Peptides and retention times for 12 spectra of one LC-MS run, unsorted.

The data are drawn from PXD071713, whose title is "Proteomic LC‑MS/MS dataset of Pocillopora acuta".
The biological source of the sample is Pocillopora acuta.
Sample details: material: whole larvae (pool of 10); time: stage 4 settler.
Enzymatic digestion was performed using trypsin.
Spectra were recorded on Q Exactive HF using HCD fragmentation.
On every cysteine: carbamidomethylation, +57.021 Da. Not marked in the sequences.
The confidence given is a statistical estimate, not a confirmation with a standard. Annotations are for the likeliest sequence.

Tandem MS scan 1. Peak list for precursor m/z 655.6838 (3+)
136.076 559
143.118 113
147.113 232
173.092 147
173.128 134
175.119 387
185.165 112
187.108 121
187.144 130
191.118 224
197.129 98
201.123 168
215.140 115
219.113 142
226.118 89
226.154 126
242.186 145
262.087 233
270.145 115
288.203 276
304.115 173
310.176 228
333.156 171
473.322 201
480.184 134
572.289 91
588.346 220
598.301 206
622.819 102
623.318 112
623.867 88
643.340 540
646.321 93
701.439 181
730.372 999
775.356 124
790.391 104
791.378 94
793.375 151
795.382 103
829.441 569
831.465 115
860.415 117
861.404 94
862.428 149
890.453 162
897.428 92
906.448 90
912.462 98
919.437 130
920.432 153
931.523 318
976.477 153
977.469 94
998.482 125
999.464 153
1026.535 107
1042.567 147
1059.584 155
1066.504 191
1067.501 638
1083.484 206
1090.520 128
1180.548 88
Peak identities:
mz,ion
175.119,y1
473.322,y4
588.346,y5
701.439,y6
931.523,y8
1059.584,y9
862.428,y15^2
242.186,b2
793.375,b7
906.448,b8
1042.567,y9-NH3
775.356,b7-H2O
Assignment: LKSDTM[Oxidation]TLQTEIDGLKR [very strong, 99%]
Probable second peptide in the scan: AFNM[Oxidation]VSPEELR/2 at m/z 654.81, with b2 219.113, y2 288.203, b3 333.156, y5 643.340, y6 730.372, y7 829.441, y8 976.477, y9 1090.520
RT (min): 26.7

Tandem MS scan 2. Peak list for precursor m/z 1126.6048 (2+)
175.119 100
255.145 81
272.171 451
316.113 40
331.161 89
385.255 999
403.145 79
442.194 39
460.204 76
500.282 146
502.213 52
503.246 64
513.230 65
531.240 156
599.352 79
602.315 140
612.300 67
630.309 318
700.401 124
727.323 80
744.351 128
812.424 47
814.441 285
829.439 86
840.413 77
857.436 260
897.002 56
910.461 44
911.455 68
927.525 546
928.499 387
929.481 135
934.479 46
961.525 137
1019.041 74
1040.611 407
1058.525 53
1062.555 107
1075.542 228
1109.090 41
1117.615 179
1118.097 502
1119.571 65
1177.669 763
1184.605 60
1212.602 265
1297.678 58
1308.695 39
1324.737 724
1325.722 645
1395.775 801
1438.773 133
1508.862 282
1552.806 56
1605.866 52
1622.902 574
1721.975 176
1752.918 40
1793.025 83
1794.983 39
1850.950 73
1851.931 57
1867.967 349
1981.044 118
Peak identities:
mz,ion
175.119,y1
272.171,y2
385.255,y3
500.282,y4
599.352,y5
700.401,y6
814.441,y7
927.525,y8
1040.611,y9
1177.669,y10
1324.737,y11
1395.775,y12
1508.862,y13
1622.902,y14
1721.975,y15
897.002,y16^2
961.525,y17^2
1019.041,y18^2
1062.555,y19^2
331.161,b3
460.204,b4
531.240,b5
630.309,b6
744.351,b7
857.436,b8
1075.542,b10
1212.602,b11
1438.773,b13
1552.806,b14
1752.918,b16
1867.967,b17
934.479,b17^2
1981.044,b18
255.145,y2-NH3
1605.866,y14-NH3
442.194,b4-H2O
513.230,b5-H2O
612.300,b6-H2O
727.323,b7-NH3
840.413,b8-NH3
910.461,b9-H2O
911.455,b9-NH3
503.246,a5
602.315,a6
829.439,a8
1184.605,a11
1118.097,precursor-NH3^2
316.113,DEA internal
403.145,SDEA internal
Assignment: KSDEAVNLAFHILNTVDIPR [very strong, 99%]
RT (min): 44.8

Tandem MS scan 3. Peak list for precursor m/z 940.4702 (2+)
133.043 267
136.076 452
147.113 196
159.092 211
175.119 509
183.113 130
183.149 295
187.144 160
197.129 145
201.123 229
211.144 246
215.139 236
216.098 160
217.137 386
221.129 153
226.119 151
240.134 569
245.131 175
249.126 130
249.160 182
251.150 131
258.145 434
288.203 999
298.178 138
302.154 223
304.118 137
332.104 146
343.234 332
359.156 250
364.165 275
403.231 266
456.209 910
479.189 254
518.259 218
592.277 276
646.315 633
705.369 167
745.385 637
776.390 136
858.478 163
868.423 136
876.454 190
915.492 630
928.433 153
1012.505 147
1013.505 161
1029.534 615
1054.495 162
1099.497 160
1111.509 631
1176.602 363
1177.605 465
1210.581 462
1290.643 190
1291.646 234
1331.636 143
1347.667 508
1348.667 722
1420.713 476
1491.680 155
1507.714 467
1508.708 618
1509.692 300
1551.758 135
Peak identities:
mz,ion
147.113,y1
364.165,y3
479.189,y4
592.277,y5
705.369,y6
868.423,y7
1054.495,y9
1111.509,y10
1210.581,y11
1420.713,y13
245.131,b2
302.154,b3
1012.505,b11
217.137,a2
216.098,GAS internal
298.178,SPI internal
133.043,imm. C(cam)
136.076,imm. Y
1013.505,b11 13C
Assignment: MIGASPIVGGEYIIDCGK [very strong, 99%]
Probable second peptide in the scan: LSGLCGNFNGLVQDDLR/2 at m/z 939.46, with y1 175.119, b2 201.123, b3 258.145, y2 288.203, y3 403.231, y4 518.259, y5 646.315, y6 745.385, y8 915.492, y9 1029.534, y10 1176.602, y11 1290.643, y12 1347.667
RT (min): 38.3

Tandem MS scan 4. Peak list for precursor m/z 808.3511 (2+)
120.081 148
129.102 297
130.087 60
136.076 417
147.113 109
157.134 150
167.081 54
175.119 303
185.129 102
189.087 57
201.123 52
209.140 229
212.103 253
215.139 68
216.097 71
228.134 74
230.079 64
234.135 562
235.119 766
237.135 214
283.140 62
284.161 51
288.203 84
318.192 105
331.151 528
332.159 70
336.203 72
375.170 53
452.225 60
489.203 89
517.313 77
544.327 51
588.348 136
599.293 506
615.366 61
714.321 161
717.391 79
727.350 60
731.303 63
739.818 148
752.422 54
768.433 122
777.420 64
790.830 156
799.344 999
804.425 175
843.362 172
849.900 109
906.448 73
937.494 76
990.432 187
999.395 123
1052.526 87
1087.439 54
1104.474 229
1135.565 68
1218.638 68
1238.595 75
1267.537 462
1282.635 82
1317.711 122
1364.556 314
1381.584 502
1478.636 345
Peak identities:
mz,ion
175.119,y1
452.225,y3
599.293,y4
714.321,y5
843.362,y6
990.432,y7
1104.474,y8
1267.537,y9
1381.584,y10
1478.636,y11
739.818,y11^2
235.119,b2
1087.439,y8-NH3
1364.556,y10-NH3
731.303,y11-NH3^2
331.151,b3-H2O
999.395,b8-H2O
799.344,precursor-H2O^2
212.103,PN internal
120.081,imm. F
136.076,imm. Y
Assignment: HPNYNFEDFYNR [very strong, 99%]
RT (min): 28.8

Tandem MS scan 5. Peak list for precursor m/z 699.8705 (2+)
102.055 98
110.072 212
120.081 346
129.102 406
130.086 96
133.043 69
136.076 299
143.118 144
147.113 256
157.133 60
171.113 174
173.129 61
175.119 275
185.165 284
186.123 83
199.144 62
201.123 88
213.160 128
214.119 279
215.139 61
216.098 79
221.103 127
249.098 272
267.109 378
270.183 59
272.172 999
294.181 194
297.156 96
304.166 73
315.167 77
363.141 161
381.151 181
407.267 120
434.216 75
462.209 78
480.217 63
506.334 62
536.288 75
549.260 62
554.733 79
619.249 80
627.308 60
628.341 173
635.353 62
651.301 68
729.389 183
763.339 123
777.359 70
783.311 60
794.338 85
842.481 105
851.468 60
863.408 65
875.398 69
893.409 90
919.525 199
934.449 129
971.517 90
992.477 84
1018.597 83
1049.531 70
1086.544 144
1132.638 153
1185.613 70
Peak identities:
mz,ion
147.113,y1
294.181,y2
407.267,y3
506.334,y4
919.525,y8
1018.597,y9
1132.638,y10
635.353,y11^2
267.109,b2
381.151,b3
480.217,b4
794.338,b7
893.409,b8
992.477,b9
129.102,y1-H2O
130.086,y1-NH3
249.098,b2-H2O
363.141,b3-H2O
462.209,b4-H2O
875.398,b8-H2O
102.055,a1
110.072,imm. H
120.081,imm. F
Assignment: EHNVAENVVLFK [very strong, 99%]
RT (min): 29.5

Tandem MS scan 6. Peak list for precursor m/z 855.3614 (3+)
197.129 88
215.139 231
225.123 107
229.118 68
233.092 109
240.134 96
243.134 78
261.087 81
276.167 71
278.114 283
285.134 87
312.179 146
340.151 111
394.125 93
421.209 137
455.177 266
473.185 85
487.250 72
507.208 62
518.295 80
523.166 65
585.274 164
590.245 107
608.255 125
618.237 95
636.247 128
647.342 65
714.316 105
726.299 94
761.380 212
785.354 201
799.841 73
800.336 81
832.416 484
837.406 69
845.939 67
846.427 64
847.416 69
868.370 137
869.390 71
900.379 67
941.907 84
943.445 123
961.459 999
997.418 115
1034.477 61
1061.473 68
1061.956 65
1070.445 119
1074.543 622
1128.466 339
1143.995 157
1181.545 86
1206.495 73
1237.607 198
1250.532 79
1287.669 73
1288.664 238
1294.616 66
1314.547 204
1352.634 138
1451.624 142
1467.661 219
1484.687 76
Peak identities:
mz,ion
312.179,y2
585.274,y5
714.316,y6
785.354,y7
900.379,y8
1128.466,y11
1314.547,y12
799.841,y14^2
868.370,y15^2
941.907,y16^2
1070.445,y18^2
1143.995,y19^2
278.114,b2
1250.532,b9
997.418,y17-NH3^2
261.087,b2-NH3
800.336,y14^2 13C
Assignment: YNFEQFHFHWGGNDAEGSEHR [very strong, 99%]
Probable second peptide in the scan: ELDDYIEANEELTR/2 at m/z 855.40, with b2 243.134, y2 276.167, b4 473.185, y4 518.295, b5 636.247, y6 761.380, y7 832.416, y8 961.459, y9 1074.543, y10 1237.607, y11 1352.634, y12 1467.661
RT (min): 31.7

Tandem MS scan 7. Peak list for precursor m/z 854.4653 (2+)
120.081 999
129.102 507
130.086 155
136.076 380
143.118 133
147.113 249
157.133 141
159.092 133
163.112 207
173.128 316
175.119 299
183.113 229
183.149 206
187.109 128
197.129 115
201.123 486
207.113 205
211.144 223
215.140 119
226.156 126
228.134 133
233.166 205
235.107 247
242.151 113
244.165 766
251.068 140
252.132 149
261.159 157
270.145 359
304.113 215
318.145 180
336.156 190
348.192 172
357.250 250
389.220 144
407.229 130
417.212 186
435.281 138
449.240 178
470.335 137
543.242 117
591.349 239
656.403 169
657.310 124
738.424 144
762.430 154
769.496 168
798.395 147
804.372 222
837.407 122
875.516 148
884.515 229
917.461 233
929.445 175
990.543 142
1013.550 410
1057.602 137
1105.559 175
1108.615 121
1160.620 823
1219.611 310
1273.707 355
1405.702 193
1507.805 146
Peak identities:
mz,ion
147.113,y1
244.165,y2
357.250,y3
470.335,y4
656.403,y6
884.515,y8
1013.550,y9
1160.620,y10
1273.707,y11
1507.805,y13
201.123,b2
129.102,y1-H2O
130.086,y1-NH3
226.156,y2-H2O
183.113,b2-H2O
270.145,b3-H2O
417.212,b4-H2O
173.128,a2
183.149,LP-CO internal
207.113,SF-CO internal
211.144,LP internal
233.166,FL-CO internal
235.107,SF internal
261.159,FL internal
318.145,TSF-H2O internal
336.156,TSF internal
348.192,SFL internal
449.240,TSFL internal
120.081,imm. F
Assignment: VTSFLFEDLGELLPK [very strong, 99%]
RT (min): 57.2

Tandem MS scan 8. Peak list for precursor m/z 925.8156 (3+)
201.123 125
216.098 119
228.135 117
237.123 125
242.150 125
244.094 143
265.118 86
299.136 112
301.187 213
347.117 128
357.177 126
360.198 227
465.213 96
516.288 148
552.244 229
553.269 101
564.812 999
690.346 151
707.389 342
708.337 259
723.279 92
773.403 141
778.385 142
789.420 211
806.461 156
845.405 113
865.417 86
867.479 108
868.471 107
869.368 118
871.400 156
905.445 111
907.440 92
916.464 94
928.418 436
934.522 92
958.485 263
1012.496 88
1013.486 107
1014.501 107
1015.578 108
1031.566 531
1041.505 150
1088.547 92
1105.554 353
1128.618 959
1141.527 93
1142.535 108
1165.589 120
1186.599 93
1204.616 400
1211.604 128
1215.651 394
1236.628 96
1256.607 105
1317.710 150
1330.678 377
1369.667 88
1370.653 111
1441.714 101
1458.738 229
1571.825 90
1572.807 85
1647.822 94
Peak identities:
mz,ion
360.198,y3
707.389,y6
806.461,y7
934.522,y8
1031.566,y9
516.288,y9^2
1128.618,y10
564.812,y10^2
1215.651,y11
1330.678,y12
1458.738,y13
1571.825,y14
216.098,b2
845.405,b8
958.485,b9
1105.554,b10
1204.616,b11
1317.710,b12
1647.822,b15
789.420,y7-NH3
1441.714,y13-NH3
299.136,b3-H2O
1186.599,b11-H2O
201.123,TV internal
228.135,QV internal
242.150,IQ internal
244.094,QD internal
357.177,IQD internal
Assignment: NTTVGKDELFVIQDSPPQVSFIGQR [very strong, 99%]
RT (min): 40.2

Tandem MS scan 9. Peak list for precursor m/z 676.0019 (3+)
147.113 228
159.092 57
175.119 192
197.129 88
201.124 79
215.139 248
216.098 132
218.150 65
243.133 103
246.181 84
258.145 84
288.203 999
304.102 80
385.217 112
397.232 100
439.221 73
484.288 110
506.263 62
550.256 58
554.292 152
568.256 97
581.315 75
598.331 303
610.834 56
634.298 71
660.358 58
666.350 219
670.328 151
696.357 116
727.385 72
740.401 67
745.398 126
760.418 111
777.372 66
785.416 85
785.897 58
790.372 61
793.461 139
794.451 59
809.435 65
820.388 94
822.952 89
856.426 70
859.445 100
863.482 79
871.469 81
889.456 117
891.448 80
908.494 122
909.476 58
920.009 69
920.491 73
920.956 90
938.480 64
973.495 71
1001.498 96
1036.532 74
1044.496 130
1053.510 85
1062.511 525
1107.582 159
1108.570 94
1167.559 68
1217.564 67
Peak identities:
mz,ion
147.113,y1
439.221,y3
568.256,y4
696.357,y5
809.435,y6
938.480,y7
1053.510,y8
1167.559,y9
385.217,b3
484.288,b4
598.331,b5
745.398,b6
859.445,b7
973.495,b8
1217.564,b10
258.145,y2-H2O
550.256,y4-H2O
581.315,b5-NH3
727.385,b6-H2O
670.328,precursor-NH3^3
Assignment: RVEVNFNNDEIKEYEK [very strong, 99%]
RT (min): 25.3

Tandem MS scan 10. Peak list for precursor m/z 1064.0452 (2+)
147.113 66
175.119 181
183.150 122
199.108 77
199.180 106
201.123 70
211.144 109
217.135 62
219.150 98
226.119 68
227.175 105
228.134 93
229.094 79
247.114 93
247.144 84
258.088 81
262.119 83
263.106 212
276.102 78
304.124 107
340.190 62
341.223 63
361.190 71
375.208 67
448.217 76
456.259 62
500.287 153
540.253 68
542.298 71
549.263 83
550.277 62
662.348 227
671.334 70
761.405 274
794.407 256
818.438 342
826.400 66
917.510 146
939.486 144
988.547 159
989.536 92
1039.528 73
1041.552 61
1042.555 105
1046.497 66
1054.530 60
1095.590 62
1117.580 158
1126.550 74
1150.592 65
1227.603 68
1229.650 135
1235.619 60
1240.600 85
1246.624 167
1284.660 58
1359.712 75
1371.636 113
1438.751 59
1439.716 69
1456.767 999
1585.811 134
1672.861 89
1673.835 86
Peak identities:
mz,ion
175.119,y1
361.190,y3
448.217,y4
549.263,y5
662.348,y6
761.405,y7
818.438,y8
917.510,y9
988.547,y10
1117.580,y11
1246.624,y12
1359.712,y13
1456.767,y14
1585.811,y15
1672.861,y16
227.175,b2
341.223,b3
542.298,b5
671.334,b6
1438.751,y14-H2O
1439.716,y14-NH3
199.180,a2
183.150,PL-CO internal
211.144,PL internal
228.134,LN internal
229.094,NN internal
340.190,EPL internal
Assignment: ILNNSEPLEEAVGVLTSADR [very strong, 99%]
RT (min): 46.9

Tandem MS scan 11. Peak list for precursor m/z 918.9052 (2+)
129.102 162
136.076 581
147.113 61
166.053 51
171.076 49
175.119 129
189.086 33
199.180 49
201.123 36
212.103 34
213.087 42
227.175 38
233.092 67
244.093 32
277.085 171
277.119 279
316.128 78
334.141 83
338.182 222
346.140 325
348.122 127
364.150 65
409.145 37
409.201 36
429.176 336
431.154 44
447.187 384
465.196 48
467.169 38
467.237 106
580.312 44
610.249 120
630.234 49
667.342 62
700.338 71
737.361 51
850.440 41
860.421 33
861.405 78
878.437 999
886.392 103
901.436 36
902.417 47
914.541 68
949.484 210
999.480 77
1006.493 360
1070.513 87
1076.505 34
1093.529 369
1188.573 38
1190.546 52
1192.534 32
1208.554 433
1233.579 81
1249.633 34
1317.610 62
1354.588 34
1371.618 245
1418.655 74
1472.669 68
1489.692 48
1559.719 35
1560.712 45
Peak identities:
mz,ion
147.113,y1
886.392,y7
999.480,y8
1070.513,y9
1233.579,y10
1418.655,y12
1489.692,y13
277.085,b2
348.122,b3
129.102,y1-H2O
1472.669,y13-NH3
213.087,b2-CH4SO
136.076,imm. Y
Assignment: M[Oxidation]EAAGQYALGEYQFDK [very strong, 99%]
RT (min): 30.2

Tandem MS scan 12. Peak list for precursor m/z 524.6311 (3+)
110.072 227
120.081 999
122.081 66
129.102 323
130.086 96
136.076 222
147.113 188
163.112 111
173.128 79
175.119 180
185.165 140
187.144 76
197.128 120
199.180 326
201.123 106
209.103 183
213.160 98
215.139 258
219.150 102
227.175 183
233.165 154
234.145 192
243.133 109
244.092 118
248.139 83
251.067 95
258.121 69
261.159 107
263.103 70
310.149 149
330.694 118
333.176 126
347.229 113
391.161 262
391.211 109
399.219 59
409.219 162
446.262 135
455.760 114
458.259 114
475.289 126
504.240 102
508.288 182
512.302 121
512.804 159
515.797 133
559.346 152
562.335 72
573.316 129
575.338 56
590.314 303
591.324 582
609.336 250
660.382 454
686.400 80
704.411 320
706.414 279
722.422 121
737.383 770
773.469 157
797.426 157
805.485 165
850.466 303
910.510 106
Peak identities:
mz,ion
147.113,y1
234.145,y2
347.229,y3
475.289,y4
590.314,y5
737.383,y6
850.466,y7
209.103,b2
310.149,b3
409.219,b4
508.288,b5
609.336,b6
722.422,b7
129.102,y1-H2O
130.086,y1-NH3
458.259,y4-NH3
391.211,b4-H2O
591.324,b6-H2O
704.411,b7-H2O
173.128,TV-CO internal
187.144,TI-CO internal
197.128,TI-H2O internal
199.180,II-CO internal
201.123,TV internal
215.139,TI internal
227.175,II internal
233.165,IF-CO internal
244.092,DQ internal
261.159,IF internal
263.103,FD internal
391.161,FDQ internal
110.072,imm. H
120.081,imm. F
Assignment: AHTVVTIIFDQISK [very strong, 99%]
RT (min): 40.6